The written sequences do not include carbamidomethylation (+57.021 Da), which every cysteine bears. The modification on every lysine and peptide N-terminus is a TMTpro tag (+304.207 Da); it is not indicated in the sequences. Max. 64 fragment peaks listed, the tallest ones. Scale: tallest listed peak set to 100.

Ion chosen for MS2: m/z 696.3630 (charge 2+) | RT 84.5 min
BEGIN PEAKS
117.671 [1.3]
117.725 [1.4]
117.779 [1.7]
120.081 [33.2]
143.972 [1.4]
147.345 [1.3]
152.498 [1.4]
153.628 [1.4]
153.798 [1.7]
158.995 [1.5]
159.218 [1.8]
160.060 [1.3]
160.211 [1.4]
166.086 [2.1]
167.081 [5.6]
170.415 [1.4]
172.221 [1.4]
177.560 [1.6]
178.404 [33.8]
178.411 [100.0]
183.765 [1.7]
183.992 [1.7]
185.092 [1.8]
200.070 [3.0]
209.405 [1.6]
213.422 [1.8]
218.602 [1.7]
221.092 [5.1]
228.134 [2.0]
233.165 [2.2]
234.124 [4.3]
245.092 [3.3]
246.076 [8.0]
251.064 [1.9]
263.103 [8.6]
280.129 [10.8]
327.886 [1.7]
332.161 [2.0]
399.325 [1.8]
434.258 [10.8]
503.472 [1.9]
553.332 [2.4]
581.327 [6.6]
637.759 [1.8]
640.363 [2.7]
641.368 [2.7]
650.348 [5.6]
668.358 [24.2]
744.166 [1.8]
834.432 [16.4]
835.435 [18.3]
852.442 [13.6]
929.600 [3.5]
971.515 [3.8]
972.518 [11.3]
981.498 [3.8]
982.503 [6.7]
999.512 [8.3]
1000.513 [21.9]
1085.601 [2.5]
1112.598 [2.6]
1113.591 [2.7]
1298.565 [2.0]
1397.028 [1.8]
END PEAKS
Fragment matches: 166.086 is y1, 280.129 is y2, 434.258 is b1, 581.327 is b2, 668.358 is b3, 852.442 is b5, 999.512 is b6, 1112.598 is b7, 263.103 is y2-NH3, 650.348 is b3-H2O, 834.432 is b5-H2O, 981.498 is b6-H2O, 553.332 is a2, 640.363 is a3, 971.515 is a6, 332.161 is internal-FSP, 120.081 is immonium F
First choice: EFSPSFINF
Est. probability: 99%
Modified residues: only the fixed ones; Molecular formula: C61[13C]7H95N11[15N]2O18; Monoisotopic mass: 1390.7094 Da; Intensity explained: 36%; Backbone bonds with an ion: 7 of 8; From protein: Dual specificity mitogen-activated protein kinase kinase 4 (MAP2K4, P45985); Residues: 335-343; Species: Homo sapiens; Measured neutral mass: 1390.711 Da; Cleavage: one end was not made by the enzyme; Order not shown by the fragments: P4-S5

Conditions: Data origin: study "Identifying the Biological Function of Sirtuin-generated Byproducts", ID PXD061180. The sample comes from Homo sapiens. The sample: strain: HCT116; material: cell lysate; extract: soluble fraction after 48-58 °C heat gradient; multiplexed treatments: water control, O-acetyl-ADP-ribose, ADP-ribose, nicotinamide, NAD, AMP (1 mM each). For digestion, trypsin was used. Spectra were recorded on Orbitrap Fusion Lumos using HCD fragmentation.